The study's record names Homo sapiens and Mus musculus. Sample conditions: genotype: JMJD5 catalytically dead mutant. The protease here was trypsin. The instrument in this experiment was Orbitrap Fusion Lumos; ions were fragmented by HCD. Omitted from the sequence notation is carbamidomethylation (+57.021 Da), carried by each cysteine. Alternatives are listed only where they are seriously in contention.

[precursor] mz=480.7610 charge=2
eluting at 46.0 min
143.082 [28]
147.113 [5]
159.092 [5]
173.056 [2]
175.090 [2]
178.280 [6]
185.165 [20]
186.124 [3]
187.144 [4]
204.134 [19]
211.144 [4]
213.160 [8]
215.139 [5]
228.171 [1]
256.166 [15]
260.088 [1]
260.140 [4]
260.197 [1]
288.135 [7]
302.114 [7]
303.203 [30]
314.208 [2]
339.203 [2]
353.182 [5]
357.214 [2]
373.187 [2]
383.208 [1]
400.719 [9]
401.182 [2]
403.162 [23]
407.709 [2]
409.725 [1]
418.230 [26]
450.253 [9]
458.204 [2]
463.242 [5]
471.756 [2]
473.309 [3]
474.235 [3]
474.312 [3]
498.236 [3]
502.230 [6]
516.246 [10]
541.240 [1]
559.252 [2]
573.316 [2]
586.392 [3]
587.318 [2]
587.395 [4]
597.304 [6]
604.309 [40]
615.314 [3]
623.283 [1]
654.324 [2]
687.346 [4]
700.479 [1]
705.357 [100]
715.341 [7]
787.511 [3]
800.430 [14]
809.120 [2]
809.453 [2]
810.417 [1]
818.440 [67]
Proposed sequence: (+43.01)-VLTWDVGK
Confidence: moderate
Alternatives: none in contention
Neutral mass: 959.507 Da
Peak assignments: 143.08 b1, 147.11 y1, 159.09 imm. W, 186.12 y2-18, 187.14 int LT-28, 204.13 y2, 215.14 int LT, 228.17 a2, 256.17 b2, 260.14 int TW-28, 288.14 int TW, 302.11 int WD, 303.20 y3, 339.20 b3-18, 353.18 y6^2+, 357.21 b3, 400.72 y7-18^2+, 401.18 int WDV, 403.16 int TWD, 409.73 y7^2+, 418.23 y4, 458.20 int WDVG, 471.76 prec-18^2+, 502.23 int TWDV, 516.25 int LTWD, 604.31 y5, 687.35 y6-18, 705.36 y6, 800.43 y7-18, 818.44 y7